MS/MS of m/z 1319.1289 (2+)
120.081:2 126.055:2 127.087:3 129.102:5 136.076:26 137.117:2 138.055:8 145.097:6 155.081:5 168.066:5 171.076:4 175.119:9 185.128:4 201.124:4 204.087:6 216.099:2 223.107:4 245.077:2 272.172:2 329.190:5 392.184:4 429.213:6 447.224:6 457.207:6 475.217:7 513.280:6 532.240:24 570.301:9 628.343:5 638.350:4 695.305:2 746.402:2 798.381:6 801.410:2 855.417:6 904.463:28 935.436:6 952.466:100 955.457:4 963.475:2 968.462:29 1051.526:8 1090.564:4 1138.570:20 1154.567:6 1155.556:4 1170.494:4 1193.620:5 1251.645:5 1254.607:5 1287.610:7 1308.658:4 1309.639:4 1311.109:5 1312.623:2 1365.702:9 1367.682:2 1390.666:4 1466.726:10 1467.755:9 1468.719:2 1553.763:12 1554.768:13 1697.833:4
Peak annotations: 127.087 = int(PG-CO); 136.076 = imm. Y; 155.081 = int(PG); 175.119 = y1; 201.124 = int(LS); 216.099 = int(TGG); 245.077 = int(DE); 272.172 = y2; 329.190 = y3; 475.217 = b4-NH3; 513.280 = y5; 532.240 = b5-NH3; 570.301 = y6; 695.305 = b6-NH3; 798.381 = y8; 855.417 = y9; 935.436 = y10-NH3; 952.466 = y10; 963.475 = y20^2; 1051.526 = y11; 1138.570 = y12; 1251.645 = y13; 1308.658 = y14; 1365.702 = y15; 1466.726 = y16; 1553.763 = y17; 1554.768 = y17 isotope
Assignment: QLSYGYDEKSTGGISVPGPMGPSGPR
Assignment confidence: 0.90
Modified residues: none
Bonds covered: 16 of 25
Protein: Collagen alpha-1(I) chain (COL1A1, P02452)
Location: 162-187
Species: Homo sapiens
Precursor neutral mass: 2636.243 Da

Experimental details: Sampled organism(s): Homo sapiens. Experimental condition: material: breast tumour tissue (FFPE) spiked with super-SILAC mix. MS/MS fragmentation: HCD.